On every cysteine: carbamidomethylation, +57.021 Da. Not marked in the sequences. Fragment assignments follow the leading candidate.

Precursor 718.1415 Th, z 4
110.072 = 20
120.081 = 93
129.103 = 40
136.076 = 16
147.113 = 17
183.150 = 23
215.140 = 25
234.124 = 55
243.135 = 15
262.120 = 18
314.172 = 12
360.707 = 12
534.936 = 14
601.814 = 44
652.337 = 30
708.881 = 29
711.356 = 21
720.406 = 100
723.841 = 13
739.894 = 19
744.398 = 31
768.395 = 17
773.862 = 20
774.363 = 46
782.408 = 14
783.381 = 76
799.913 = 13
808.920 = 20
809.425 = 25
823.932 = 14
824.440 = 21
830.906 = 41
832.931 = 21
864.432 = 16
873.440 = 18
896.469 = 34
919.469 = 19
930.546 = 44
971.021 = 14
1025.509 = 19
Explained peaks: 720.406 [y6] | 360.707 [y6++] | 930.546 [y8] | 739.894 [b14++] | 824.440 [b16-NH3++] | 110.072 [imm H] | 120.081 [imm F] | 136.076 [imm Y]
Peptide call: KAHGILLLNSNAMDVSFQPIPALTYR, 0.60 / something unlisted, 0.40
Precursor neutral mass: 2868.537 Da

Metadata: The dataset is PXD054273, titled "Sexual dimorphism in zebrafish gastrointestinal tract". Sampled organism(s): Danio rerio. Label-free proteomics of the zebrafish gastrointestinal tract to identify proteins underlying sexual dimorphism in digestion, absorption and drug metabolism. Sample conditions: material: gastrointestinal tract. Peptides were produced with trypsin as the protease. MS/MS on Q Exactive HF, fragmentation by HCD.